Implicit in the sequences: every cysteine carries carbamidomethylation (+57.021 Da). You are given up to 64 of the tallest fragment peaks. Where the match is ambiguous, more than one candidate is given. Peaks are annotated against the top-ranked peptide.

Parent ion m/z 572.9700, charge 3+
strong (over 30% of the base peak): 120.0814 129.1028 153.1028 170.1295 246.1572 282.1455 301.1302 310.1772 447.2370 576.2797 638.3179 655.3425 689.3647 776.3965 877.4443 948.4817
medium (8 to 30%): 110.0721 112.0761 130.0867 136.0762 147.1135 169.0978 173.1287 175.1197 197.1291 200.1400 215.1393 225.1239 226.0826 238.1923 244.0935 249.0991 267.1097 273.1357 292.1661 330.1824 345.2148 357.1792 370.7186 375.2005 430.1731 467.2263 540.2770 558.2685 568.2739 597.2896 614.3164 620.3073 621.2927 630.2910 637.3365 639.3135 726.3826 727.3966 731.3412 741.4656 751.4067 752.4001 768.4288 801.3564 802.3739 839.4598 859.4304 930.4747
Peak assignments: {"110.0721": "imm H", "129.1028": "y1-H2O", "130.0867": "y1-NH3", "136.0762": "imm Y", "147.1135": "y1", "226.0826": "int EN-H2O", "244.0935": "int EN", "249.0991": "int EH-H2O", "267.1097": "int EH", "273.1357": "int HY-CO", "282.1455": "b2-H2O", "292.1661": "y2-H2O", "301.1302": "int HY", "310.1772": "y2", "357.1792": "int LEN", "430.1731": "int EHY", "447.2370": "y3", "467.2263": "int SLEH", "558.2685": "y4-H2O", "576.2797": "y4", "638.3179": "b5-H2O", "689.3647": "y5", "751.4067": "b6-H2O", "776.3965": "y6", "859.4304": "y7-H2O", "877.4443": "y7", "930.4747": "y8-H2O", "948.4817": "y8"}
Possible sequences:
1. [+42.0106]-KELENLATSLEHYK | 90%
Elemental formula: C76H121N19O26
Calculated monoisotopic mass: 1715.8730 Da
Precursor error: +8.8 ppm
Bond coverage: 8 of 13
Source protein: KIF-binding protein (KIFBP, Q96EK5)
Position in protein: 564-577
Species: Homo sapiens
Observed mass: 1715.888 Da

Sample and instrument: Organism: Homo sapiens. The digest was prepared with trypsin. Tandem mass spectra were obtained by HCD.